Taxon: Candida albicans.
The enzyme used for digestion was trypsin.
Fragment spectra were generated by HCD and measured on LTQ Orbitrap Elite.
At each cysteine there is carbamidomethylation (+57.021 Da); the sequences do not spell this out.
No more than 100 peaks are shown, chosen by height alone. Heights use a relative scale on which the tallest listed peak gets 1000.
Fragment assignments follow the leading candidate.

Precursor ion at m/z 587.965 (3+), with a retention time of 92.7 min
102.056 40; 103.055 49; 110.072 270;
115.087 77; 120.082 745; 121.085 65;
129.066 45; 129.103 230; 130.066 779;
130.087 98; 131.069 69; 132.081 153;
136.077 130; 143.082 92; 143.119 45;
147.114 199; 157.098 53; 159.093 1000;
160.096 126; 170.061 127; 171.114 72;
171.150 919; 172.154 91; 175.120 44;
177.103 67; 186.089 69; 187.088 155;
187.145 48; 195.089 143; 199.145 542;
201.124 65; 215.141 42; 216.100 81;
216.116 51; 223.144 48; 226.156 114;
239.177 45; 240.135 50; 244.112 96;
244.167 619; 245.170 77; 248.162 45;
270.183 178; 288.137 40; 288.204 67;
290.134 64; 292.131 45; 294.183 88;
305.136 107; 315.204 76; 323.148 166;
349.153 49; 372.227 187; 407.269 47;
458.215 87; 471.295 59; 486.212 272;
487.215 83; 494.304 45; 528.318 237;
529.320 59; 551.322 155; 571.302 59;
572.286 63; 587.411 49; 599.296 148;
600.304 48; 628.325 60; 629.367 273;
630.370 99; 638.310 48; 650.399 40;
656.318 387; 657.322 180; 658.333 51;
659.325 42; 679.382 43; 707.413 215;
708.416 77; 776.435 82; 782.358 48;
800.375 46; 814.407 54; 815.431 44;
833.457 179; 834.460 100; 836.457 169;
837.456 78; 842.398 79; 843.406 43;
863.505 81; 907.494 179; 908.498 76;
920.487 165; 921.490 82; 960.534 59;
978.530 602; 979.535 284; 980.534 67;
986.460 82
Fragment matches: 147.11 (y1), 244.17 (y2), 315.20 (y3), 372.23 (y4), 471.30 (y5), 528.32 (y6), 629.37 (y7), 776.44 (y8), 833.46 (y9), 920.49 (y10), 195.09 (b2), 323.15 (b3), 486.21 (b4), 599.30 (b5), 656.32 (b6), 842.40 (b7), 986.46 (b9), 129.10 (y1-18), 130.09 (y1-17), 226.16 (y2-18), 305.14 (b3-18), 638.31 (b6-18), 458.22 (a4), 571.30 (a5), 628.33 (a6), 814.41 (a7), 129.07 (int(GA)), 143.12 (int(LG-28)), 157.10 (int(GV)), 171.11 (int(LG)), 186.09 (int(GQ)), 216.12 (int(GW-28)), 244.11 (int(GW)), 292.13 (int(QY)), 349.15 (int(GQY)), 110.07 (imm H), 120.08 (imm F), 136.08 (imm Y), 159.09 (imm W), 121.09 (imm F M+1), 160.10 (imm W M+1), 245.17 (y2 M+1), 487.22 (b4 M+1), 529.32 (y6 M+1), 600.30 (b5 M+1), 630.37 (y7 M+1), 657.32 (b6 M+1), 834.46 (y9 M+1), 843.41 (b7 M+1), 921.49 (y10 M+1)
Interpretation: HGQYLGWSGFTGVGAPK
Confidence: 99%
Modified residues: none | Calculated mass: 1760.8635 Da | Backbone bonds with an ion: 15 of 16 | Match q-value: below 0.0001 | Protein match: Acetyl-CoA hydrolase (ACH1, P83773) | Location: 30-46 | Observed mass: 1760.873 Da
Probable co-eluting peptide: VVAAEGVGSLFK (2+), giving 199.15 (b2), 270.18 (b3), 294.18 (y2), 407.27 (y3), 551.32 (y5), 707.41 (y7), 836.46 (y8), 907.49 (y9), 978.53 (y10)